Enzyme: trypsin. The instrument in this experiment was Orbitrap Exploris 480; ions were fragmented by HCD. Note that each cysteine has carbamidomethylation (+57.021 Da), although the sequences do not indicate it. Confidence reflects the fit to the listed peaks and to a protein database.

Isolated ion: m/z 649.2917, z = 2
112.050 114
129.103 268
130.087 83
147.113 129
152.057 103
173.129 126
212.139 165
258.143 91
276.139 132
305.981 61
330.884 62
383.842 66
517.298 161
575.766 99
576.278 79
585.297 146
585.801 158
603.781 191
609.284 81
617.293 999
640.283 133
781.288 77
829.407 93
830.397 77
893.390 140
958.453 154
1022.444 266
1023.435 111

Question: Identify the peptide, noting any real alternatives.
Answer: M[Oxidation]KEM[Oxidation]NDLQEK (firm, 99%)

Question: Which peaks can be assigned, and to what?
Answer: 147.113: y1; 517.298: y4; 575.766: y9++; 276.139: b2; 781.288: b6; 1022.444: b8; 129.103: y1-H2O; 130.087: y1-NH3; 258.143: y2-H2O; 829.407: y7-CH4SO; 958.453: y8-CH4SO; 212.139: b2-CH4SO; 617.293: p-CH4SO++; 640.283: p-H2O++